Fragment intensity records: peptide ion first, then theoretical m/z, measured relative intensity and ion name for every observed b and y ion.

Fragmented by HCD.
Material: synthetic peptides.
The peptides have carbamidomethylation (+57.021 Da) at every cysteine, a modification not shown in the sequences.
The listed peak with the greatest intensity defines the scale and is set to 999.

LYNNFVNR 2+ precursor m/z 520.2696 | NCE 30
175.119 [74](y1) 277.155 [140](b2)
289.162 [110](y2) 382.196 [9](y6²⁺)
388.230 [187](y3) 391.198 [26](b3)
463.728 [25](y7²⁺) 505.241 [12](b4)
535.299 [164](y4) 649.342 [241](y5)
652.309 [11](b5) 763.385 [999](y6)
926.448 [234](y7)

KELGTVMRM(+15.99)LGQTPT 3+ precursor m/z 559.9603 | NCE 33
120.066 [87](y1) 217.118 [999](y2)
258.145 [37](b2) 318.166 [59](y3)
371.229 [41](b3) 428.250 [8](b4)
458.258 [10](b8²⁺) 529.298 [27](b5)
531.775 [29](b9²⁺) 588.317 [49](b10²⁺)
616.330 [12](y6) 616.828 [64](b11²⁺)
628.366 [15](b6) 680.857 [135](b12²⁺)
710.868 [6](y13²⁺) 731.381 [98](b13²⁺)
775.389 [6](y14²⁺) 915.508 [5](b8)
1232.649 [7](b11)

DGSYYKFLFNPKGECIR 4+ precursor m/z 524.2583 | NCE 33
173.056 [296](b2) 175.119 [643](y1)
260.088 [153](b3) 288.203 [131](y2)
381.700 [131](y6²⁺) 423.151 [59](b4)
430.226 [821](y7²⁺) 448.234 [147](y3)
487.248 [284](y8²⁺) 503.606 [163](y12³⁺)
557.961 [381](y13³⁺) 560.782 [711](y9²⁺)
612.315 [266](y14³⁺) 617.324 [479](y10²⁺)
634.298 [980](y5) 641.326 [484](y15³⁺)
660.333 [954](y16³⁺) 690.858 [999](y11²⁺)
754.906 [409](y12²⁺) 762.393 [192](y6)
836.437 [174](y13²⁺) 859.445 [454](y7)
861.378 [116](b7)

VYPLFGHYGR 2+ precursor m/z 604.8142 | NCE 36
175.119 [82](y1) 232.140 [51](y2)
263.139 [101](b2) 295.146 [45](y5²⁺)
360.192 [15](b3) 368.680 [161](y6²⁺)
395.204 [94](y3) 425.222 [120](y7²⁺)
473.748 [339](y8²⁺) 532.263 [128](y4)
555.280 [15](y9²⁺) 589.284 [474](y5)
736.353 [999](y6) 849.437 [356](y7)
946.489 [766](y8) 1109.553 [14](y9)